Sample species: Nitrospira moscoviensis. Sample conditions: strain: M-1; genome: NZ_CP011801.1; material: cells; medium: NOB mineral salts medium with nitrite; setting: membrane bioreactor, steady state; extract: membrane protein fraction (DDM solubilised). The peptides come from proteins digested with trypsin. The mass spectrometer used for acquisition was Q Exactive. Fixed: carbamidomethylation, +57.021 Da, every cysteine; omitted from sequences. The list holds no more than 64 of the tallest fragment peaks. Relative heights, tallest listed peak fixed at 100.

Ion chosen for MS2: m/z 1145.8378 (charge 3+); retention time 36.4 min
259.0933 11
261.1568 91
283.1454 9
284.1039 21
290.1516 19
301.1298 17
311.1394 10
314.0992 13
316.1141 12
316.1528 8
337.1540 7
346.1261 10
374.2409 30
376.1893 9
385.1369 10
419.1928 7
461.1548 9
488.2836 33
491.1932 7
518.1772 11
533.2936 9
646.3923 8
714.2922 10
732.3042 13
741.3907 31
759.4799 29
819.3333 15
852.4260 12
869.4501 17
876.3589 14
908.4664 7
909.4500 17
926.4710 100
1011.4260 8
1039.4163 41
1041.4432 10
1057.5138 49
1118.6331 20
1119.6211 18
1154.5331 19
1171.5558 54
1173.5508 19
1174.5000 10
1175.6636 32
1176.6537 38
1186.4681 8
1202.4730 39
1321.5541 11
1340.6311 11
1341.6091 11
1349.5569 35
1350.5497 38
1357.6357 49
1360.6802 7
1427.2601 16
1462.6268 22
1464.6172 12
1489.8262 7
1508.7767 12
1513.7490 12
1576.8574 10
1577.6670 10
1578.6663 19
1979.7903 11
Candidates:
  YDQTSHSGYYFIDSEEGVWNMGQD[Dehydrated]GVNLGGK (good)
PTMs: dehydration on D24
Matched intensity: 69%
Backbone bonds with an ion: 18 of 30
Protein: Glutamine synthetase (glnA, A0A0K2G9R8)
Residues: 141-171
Species: Nitrospira moscoviensis
Measured neutral mass: 3434.492 Da
Marked peaks: y10 = 926.4710 | y3 = 261.1568 | y12 = 1171.5558 | y13 = 1357.6357 | y11 = 1057.5138 | b9 = 1039.4163 | b10 = 1202.4730 | b11 iso1 = 1350.5497 | b11 = 1349.5569 | y5 = 488.2836 | y8 = 741.3907 | y4 = 374.2409 | b12 = 1462.6268 | b13 iso1 = 1578.6663 | y12-NH3 = 1154.5331 | int. WN = 301.1298 | y10-NH3 = 909.4500 | y9 = 869.4501 | b7 = 819.3333 | b8 = 876.3589 | b6 = 732.3042 | int. EEG = 316.1141 | y9-NH3 = 852.4260 | b17 = 1979.7903 | a11 = 1321.5541 | int. EE = 259.0933 | b13 = 1577.6670 | int. YF = 311.1394 | int. SEE = 346.1261 | b6-H2O = 714.2922 | int. FID = 376.1893 | int. DSEE = 461.1548 | int. YF-CO = 283.1454 | a9 = 1011.4260 | int. IDS = 316.1528 | y10-H2O = 908.4664